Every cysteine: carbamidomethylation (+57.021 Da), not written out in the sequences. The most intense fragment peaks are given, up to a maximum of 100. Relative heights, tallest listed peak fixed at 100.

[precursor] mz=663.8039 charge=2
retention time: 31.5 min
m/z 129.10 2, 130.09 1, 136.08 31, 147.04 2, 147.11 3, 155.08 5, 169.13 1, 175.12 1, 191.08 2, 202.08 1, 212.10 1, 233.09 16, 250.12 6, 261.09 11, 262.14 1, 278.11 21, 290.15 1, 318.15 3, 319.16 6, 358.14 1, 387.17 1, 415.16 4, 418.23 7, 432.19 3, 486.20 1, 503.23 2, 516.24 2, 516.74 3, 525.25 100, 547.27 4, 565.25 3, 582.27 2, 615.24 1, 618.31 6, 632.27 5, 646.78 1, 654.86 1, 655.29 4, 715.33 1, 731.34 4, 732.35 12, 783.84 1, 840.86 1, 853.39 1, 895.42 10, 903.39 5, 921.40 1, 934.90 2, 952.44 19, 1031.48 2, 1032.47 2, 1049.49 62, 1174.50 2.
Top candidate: YNPGYNAEVGDK
Assignment confidence: 0.99
Other possibilities: n/a
Modified residues: none
Molecular formula: C58H83N15O21
Calculated monoisotopic mass: 1325.5888 Da
Bond coverage: 11 of 11
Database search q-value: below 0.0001
Protein's organism: Cricetulus griseus
Order not fixed by the main ion series: none
Peak annotations: 129.10 -> y1-H2O; 130.09 -> y1-NH3; 136.08 -> Y immonium; 147.11 -> y1; 155.08 -> internal PG; 212.10 -> internal NP; 250.12 -> a2; 261.09 -> b2-NH3; 262.14 -> y2; 278.11 -> b2; 318.15 -> internal PGY; 319.16 -> y3; 358.14 -> b3-NH3; 415.16 -> b4-NH3; 418.23 -> y4; 432.19 -> b4; 503.23 -> internal PGYNA; 516.24 -> y10-H2O++; 516.74 -> y10-NH3++; 525.25 -> y10++; 547.27 -> y5; 582.27 -> y11++; 618.31 -> y6; 632.27 -> internal PGYNAE; 655.29 -> parent-NH3++; 715.33 -> y7-NH3; 732.35 -> y7; 895.42 -> y8; 952.44 -> y9; 1031.48 -> y10-H2O; 1032.47 -> y10-NH3; 1049.49 -> y10

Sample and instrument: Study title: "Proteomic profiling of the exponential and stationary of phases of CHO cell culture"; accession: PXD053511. Sample species: Cricetulus griseus. A non-antibody-producing CHO-K1GS cell line was grown in shake flasks to compare the proteome of exponential and stationary growth phases. Cells were harvested at 96 h (exponential, n = 4 flasks) and at 168 h (stationary, n = 4 flasks) after seeding. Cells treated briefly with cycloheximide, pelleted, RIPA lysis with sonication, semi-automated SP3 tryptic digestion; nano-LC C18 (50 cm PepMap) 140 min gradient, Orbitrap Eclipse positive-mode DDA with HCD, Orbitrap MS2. Sample details: strain: CHO-K1GS (non-antibody producing); material: cell pellet; medium: CD FortiCHO with 4 mM L-glutamine; treatment: cycloheximide before harvest; dose: 100 µg/ml for 5 min; time: 96 h (exponential phase). Peptides were produced with trypsin as the protease. Mass spectrometer Orbitrap Eclipse, fragmentation HCD.